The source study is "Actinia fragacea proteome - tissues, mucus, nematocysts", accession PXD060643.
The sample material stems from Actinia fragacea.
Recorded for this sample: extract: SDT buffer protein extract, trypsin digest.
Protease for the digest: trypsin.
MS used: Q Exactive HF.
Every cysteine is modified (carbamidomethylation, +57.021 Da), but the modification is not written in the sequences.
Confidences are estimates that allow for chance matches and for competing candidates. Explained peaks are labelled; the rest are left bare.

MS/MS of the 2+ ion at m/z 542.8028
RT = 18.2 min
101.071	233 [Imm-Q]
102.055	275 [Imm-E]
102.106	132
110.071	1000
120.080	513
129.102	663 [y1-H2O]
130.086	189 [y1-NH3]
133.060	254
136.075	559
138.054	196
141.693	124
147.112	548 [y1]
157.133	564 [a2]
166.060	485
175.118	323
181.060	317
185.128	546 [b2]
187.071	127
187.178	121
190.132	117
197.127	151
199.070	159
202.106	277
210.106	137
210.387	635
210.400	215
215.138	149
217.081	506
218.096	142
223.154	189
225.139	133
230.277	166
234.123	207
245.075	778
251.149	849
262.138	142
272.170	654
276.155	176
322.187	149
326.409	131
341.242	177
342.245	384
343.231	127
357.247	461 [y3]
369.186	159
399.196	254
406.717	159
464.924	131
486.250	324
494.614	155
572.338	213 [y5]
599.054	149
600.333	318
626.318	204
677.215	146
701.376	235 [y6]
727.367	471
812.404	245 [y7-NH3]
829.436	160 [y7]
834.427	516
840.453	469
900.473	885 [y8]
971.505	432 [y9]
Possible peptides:
* IAAQENTPIK - 99%
PTMs: none; Formula: C47H81N13O16; Monoisotopic mass: 1083.5924 Da; Error: -1.3 ppm; Matched intensity: 28%; Bonds covered: 7 of 9; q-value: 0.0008; From protein: threonine--tRNA ligase (LOC116290783, A0A6P8HM74); Protein positions: 103-112; Precursor neutral mass: 1083.591 Da; Order not fixed by the main ion series: N6-T7, P8-I9